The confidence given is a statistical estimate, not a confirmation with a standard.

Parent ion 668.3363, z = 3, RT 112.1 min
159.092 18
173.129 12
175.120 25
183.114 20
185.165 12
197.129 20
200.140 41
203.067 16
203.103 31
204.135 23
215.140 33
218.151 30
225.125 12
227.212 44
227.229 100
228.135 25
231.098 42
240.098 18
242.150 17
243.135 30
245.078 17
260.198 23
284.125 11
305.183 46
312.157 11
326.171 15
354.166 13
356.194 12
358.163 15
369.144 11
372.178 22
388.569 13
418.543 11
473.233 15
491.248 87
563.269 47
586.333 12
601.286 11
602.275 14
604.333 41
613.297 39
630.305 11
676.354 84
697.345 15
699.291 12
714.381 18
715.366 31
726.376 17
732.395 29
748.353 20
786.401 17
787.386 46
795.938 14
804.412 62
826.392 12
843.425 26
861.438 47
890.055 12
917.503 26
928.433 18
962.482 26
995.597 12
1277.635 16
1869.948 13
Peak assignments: y2 at 204.135 | y3 at 305.183 | y5 at 491.248 | y6 at 604.333 | y7 at 732.395 | y8 at 861.438 | y9 at 962.482 | y12 at 1277.635 | b2 at 228.135 | b3 at 356.194 | b5 at 613.297 | b6 at 726.376 | b8 at 928.433 | y5-18 at 473.233 | y7-18 at 714.381 | y7-17 at 715.366 | y8-18 at 843.425 | y12-18(2+) at 630.305 | a2 at 200.140
Interpretation: NLQQEISDLTEQLGETGK
How sure: 50%
Other candidates: NLQQEISDLTEQIGETGK (confidence 50%)
Measured neutral mass: 2001.987 Da

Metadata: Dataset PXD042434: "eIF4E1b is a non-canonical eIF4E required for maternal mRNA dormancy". The sample derives from Danio rerio. Digestion of the proteins employed trypsin. Fragmentation mode: HCD.